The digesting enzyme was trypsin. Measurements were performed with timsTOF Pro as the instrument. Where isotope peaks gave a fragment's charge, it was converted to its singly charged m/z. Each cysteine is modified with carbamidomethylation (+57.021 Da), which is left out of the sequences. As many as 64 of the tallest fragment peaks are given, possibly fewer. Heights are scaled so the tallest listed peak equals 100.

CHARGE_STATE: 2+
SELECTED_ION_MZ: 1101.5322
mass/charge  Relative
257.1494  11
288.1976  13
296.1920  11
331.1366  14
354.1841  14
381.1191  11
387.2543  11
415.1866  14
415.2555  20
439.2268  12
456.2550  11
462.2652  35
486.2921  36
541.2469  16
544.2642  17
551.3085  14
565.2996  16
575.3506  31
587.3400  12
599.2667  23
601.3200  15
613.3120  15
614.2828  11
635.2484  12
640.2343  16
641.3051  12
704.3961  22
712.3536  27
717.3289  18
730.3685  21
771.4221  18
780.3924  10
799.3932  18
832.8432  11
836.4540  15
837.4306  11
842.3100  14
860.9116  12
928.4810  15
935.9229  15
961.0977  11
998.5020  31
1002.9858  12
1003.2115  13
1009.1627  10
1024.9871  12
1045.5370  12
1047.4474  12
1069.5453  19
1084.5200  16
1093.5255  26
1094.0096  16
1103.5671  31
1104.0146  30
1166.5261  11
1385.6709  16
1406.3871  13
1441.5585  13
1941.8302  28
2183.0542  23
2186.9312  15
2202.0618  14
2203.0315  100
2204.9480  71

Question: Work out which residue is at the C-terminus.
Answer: That is arginine (R).

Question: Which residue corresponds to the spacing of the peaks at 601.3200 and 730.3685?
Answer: The distance between the peaks is 129.0485, which fits the residue mass of glutamate (E), 129.0426.

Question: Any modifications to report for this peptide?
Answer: No, none to report.

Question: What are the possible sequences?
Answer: VTITADESTNTAYMELSSLR, probability 99%

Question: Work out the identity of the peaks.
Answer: 486.2921 = b5+; 462.2652 = y4+; 998.5020 = y8+; 575.3506 = y5+; 712.3536 = b7-H2O+; 704.3961 = y6+; 730.3685 = b7+; 415.2555 = b4+; 1069.5453 = y9+; 799.3932 = b8-H2O+; 1385.6709 = y12+; 935.9229 = y17-H2O++; 601.3200 = b6+; 2202.0618 = parent+; 288.1976 = y2+; 296.1920 = b3-H2O+

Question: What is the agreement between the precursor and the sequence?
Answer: Calc. m/z 1101.5334, error -1.1 ppm.

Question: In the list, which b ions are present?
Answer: b4, b5, b6 and b7.

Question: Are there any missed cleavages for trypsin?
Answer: Zero missed sites.

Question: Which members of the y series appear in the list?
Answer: y2, y4, y5, y6, y8, y9 and y12.